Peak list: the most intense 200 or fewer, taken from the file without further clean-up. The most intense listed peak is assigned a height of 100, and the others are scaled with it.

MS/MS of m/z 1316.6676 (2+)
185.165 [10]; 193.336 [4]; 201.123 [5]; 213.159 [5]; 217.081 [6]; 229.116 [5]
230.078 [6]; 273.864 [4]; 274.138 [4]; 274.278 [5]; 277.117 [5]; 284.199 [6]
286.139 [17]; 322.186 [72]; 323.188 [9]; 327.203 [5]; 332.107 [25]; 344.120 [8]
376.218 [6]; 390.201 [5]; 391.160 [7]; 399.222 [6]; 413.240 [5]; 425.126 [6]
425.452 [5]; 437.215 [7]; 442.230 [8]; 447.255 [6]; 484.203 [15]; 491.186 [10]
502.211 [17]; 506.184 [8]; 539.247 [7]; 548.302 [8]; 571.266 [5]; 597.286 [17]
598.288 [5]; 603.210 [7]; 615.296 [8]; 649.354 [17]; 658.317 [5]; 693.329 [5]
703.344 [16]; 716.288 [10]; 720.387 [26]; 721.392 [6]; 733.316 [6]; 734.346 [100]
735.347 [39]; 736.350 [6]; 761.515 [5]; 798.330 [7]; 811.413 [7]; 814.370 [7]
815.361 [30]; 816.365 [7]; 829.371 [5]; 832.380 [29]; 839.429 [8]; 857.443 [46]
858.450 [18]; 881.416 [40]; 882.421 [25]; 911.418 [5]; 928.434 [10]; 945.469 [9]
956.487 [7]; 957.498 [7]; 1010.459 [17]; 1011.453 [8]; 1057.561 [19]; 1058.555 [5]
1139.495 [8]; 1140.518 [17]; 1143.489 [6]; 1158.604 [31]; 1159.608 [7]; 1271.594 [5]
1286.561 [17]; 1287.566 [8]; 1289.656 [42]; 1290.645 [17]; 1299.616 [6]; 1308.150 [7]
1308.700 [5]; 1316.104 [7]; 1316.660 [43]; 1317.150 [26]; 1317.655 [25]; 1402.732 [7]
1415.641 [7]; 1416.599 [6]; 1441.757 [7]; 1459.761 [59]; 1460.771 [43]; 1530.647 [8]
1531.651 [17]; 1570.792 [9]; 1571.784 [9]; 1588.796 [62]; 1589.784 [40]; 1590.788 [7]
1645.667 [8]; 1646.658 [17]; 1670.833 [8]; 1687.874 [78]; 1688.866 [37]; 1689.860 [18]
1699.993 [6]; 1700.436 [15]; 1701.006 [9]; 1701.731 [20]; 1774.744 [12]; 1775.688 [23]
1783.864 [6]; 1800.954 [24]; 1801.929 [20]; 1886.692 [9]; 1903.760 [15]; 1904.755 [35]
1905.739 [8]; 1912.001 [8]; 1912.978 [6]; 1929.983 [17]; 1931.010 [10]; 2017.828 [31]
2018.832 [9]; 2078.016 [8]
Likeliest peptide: VINDNFEIVEGLMTTVHATTATQK
Confidence: confident
Modifications: none; Theoretical neutral mass: 2631.3214 Da; Error: -0.3 ppm; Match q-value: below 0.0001; Observed mass: 2631.321 Da; Order taken from the database: V1-I2, N5-F6, T15-V16, T22-K24
Explained peaks: a2 at 185.165, int. TV at 201.123, b2 at 213.159, int. VE at 229.116, int. ND at 230.078, int. ATT at 274.138, int. FE at 277.117, int. VEG at 286.139, b3 at 327.203, int. NDN at 344.120, y3 at 376.218, int. FEI at 390.201, int. NFE at 391.160, int. IVEG at 399.222, b4 at 442.230, y4 at 447.255, int. NDNF at 491.186, int. DNFE at 506.184, b5-NH3 at 539.247, y5 at 548.302, y6 at 649.354, b6 at 703.344, y7 at 720.387, y7 M+1 at 721.392, b7-H2O at 814.370, b7-NH3 at 815.361, b7-NH3 M+1 at 816.365, b7 at 832.380, y8-H2O at 839.429, y8 at 857.443, y8 M+1 at 858.450, b8-NH3 at 928.434, b8 at 945.469, y18-H2O++ at 956.487, y10 at 1057.561, y11 at 1158.604, y11 M+1 at 1159.608, y12 at 1289.656, prec-NH3++ at 1308.150, prec++ at 1316.660, prec++ M+1 at 1317.150, prec++ M+2 at 1317.655, y13 at 1402.732, y14-H2O at 1441.757, y14 at 1459.761, y14 M+1 at 1460.771, y15-H2O at 1570.792, y15-H2O M+1 at 1571.784, y15 at 1588.796, y16-NH3 at 1670.833, y16 at 1687.874, y16 M+1 at 1688.866, y16 M+2 at 1689.860, y17 at 1800.954, y18-H2O at 1912.001, b17 at 1912.978, y18 at 1929.983
Another precursor seems to contribute: SEDLGLLEEDDEFEEFPAEDFR (2+), giving b2 at 217.081, y2 at 322.186, b3 at 332.107, y3 at 437.215, b5 at 502.211, b6 at 615.296, y6 at 734.346, y7 at 881.416, y8 at 1010.459, y9 at 1139.495, y10 at 1286.561, y13 at 1645.667

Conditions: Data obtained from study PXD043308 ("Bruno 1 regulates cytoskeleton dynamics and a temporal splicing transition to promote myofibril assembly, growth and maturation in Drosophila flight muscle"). The sample under study is from Drosophila melanogaster. Sample details: material: flight muscle. The proteins underwent trypsin digestion. Precursors were fragmented using HCD; instrument: Q Exactive HF.